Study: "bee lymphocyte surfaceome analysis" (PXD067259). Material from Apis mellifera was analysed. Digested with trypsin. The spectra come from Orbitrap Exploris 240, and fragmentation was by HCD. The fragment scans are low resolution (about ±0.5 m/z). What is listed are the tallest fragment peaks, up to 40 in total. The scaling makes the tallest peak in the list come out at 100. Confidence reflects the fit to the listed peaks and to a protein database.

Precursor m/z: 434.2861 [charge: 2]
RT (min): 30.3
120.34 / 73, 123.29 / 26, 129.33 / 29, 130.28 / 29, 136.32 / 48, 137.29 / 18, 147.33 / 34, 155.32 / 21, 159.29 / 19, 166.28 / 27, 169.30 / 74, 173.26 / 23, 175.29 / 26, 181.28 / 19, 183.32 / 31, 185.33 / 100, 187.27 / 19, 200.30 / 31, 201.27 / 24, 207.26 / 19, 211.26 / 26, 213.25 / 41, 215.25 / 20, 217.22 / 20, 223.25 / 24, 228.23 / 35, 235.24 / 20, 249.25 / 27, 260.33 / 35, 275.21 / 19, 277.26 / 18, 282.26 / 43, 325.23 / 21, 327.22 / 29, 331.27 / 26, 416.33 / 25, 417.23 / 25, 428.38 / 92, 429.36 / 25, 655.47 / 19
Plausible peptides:
  VLNLPAIK [firm]
Theoretical neutral mass: 866.5589 Da
Cleavages seen: 6 of 7
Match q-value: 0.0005
Order taken from the database: V1-L2
Identified fragments:
120.34 / 73 [unknown], 123.29 / 26 [unknown], 129.33 / 29 [unknown], 130.28 / 29 [unknown], 136.32 / 48 [unknown], 137.29 / 18 [unknown], 147.33 / 34 [y1], 155.32 / 21 [unknown], 159.29 / 19 [unknown], 166.28 / 27 [unknown], 169.30 / 74 [unknown], 173.26 / 23 [unknown], 175.29 / 26 [unknown], 181.28 / 19 [unknown], 183.32 / 31 [unknown], 185.33 / 100 [a2], 187.27 / 19 [unknown], 200.30 / 31 [unknown], 201.27 / 24 [unknown], 207.26 / 19 [unknown], 211.26 / 26 [unknown], 213.25 / 41 [b2], 215.25 / 20 [unknown], 217.22 / 20 [unknown], 223.25 / 24 [unknown], 228.23 / 35 [unknown], 235.24 / 20 [unknown], 249.25 / 27 [unknown], 260.33 / 35 [y2], 275.21 / 19 [unknown], 277.26 / 18 [unknown], 282.26 / 43 [unknown], 325.23 / 21 [unknown], 327.22 / 29 [b3], 331.27 / 26 [y3], 416.33 / 25 [unknown], 417.23 / 25 [unknown], 428.38 / 92 [y4], 429.36 / 25 [y4+i], 655.47 / 19 [y6]